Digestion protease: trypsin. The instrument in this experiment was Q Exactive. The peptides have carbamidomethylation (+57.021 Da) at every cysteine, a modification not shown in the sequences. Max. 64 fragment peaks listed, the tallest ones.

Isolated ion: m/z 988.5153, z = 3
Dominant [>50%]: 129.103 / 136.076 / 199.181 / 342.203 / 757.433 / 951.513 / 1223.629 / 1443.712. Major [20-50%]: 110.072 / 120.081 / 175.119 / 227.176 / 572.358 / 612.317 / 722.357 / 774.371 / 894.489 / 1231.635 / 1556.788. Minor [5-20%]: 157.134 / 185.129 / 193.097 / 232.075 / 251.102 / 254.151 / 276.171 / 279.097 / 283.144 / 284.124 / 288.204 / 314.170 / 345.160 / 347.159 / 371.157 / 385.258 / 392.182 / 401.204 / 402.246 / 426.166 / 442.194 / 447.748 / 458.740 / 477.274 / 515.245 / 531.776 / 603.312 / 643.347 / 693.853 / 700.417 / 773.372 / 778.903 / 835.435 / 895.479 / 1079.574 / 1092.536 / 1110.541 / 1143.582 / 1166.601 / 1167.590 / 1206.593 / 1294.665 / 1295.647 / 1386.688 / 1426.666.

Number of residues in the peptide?
27 amino acid residues.

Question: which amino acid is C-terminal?
Arginine, written R.

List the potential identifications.
  LLDYFKNDTLALIGYGSQGHGQGLNLR: 99%

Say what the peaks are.
immonium H = 110.072 | immonium F = 120.081 | immonium Y = 136.076 | int. LA-CO = 157.134 | y1+ = 175.119 | int. LA = 185.129 | a2+ = 199.181 | b2+ = 227.176 | int. DY-CO = 251.102 | int. FK = 276.171 | int. DY = 279.097 | y2+ = 288.204 | b3+ = 342.203 | int. LDY = 392.182 | int. DTLA = 401.204 | y3+ = 402.246 | int. DYF = 426.166 | b7++ = 447.748 | y10-NH3++ = 531.776 | y5+ = 572.358 | b10-H2O++ = 603.312 | b10++ = 612.317 | y13++ = 693.853 | y6+ = 700.417 | y14++ = 722.357 | y7+ = 757.433 | y15++ = 778.903 | y16++ = 835.435 | b7+ = 894.489 | y9+ = 951.513 | y10+ = 1079.574 | b9-H2O+ = 1092.536 | b9+ = 1110.541 | y11+ = 1166.601 | b10-NH3+ = 1206.593 | b10+ = 1223.629 | b11+ = 1294.665 | y13+ = 1386.688 | y14-NH3+ = 1426.666 | y14+ = 1443.712 | y15+ = 1556.788

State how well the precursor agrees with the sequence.
The theoretical m/z is 988.5173, which gives an error of -2.0 ppm.

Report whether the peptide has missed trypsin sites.
Missed after K6; count 1.

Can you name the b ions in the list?
b2, b3, b7, b9, b10 and b11.

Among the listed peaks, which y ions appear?
y1, y2, y3, y5, y6, y7, y9, y10, y11, y13, y14, y15 and y16.